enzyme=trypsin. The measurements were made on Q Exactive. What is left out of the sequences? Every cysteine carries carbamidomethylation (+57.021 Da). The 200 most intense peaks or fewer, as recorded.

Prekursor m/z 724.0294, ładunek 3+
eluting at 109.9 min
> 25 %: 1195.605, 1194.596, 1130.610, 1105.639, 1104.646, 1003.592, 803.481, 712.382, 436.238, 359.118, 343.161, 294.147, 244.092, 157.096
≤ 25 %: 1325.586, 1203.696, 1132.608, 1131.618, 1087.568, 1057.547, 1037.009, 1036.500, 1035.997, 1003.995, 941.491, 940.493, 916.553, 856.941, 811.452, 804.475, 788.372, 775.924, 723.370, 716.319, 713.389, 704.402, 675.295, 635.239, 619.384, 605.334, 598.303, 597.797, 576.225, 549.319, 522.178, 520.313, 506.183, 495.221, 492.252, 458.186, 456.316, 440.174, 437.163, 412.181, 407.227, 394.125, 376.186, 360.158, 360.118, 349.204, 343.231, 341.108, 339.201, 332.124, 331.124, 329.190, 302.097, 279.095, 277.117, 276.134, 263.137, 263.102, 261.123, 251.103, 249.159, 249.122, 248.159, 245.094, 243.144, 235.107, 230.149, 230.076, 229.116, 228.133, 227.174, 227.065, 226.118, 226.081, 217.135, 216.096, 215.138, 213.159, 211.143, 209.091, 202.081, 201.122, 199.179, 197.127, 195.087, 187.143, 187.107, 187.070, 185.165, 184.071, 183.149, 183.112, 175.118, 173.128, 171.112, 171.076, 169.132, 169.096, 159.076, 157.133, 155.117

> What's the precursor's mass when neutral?
Mass (neutral) 2169.066 Da, computed as (m/z − 1.00728) × 3.

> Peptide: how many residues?
Peptide length = 19 residues.

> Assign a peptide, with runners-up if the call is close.
VGADDYLNKPFDSEVLLM(+15.99)K [99%]

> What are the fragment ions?
157.096 b2+, 228.133 b3+, 230.149 y2-CH4SO+, 276.134 y2-H2O+, 277.117 y2-NH3+, 294.147 y2+, 302.097 int ADD, 343.161 b4+, 343.231 y3-CH4SO+, 359.118 int GADD, 360.118 int GADD isotope, 394.125 int DDY, 407.227 y3+, 440.174 b5-H2O+, 456.316 y4-CH4SO+, 458.186 b5+, 520.313 y4+, 576.225 int PFDSE, 597.797 y10++, 598.303 y10++ isotope, 619.384 y5+, 675.295 int PFDSEV, 716.319 b7-H2O+, 856.941 y14++, 1003.995 y18-CH4SO++, 1035.997 y18++, 1130.610 y10-CH4SO+, 1131.618 y10-CH4SO+ isotope, 1194.596 y10+, 1195.605 y10+ isotope
Further peaks fit a co-eluting peptide: DQVTSIVVLYGPR (2+), giving 175.118 y1+, 244.092 b2+, 329.190 y3+, 492.252 y4+, 605.334 y5+, 704.402 y6+, 916.553 y8+, 1003.592 y9+, 1203.696 y11+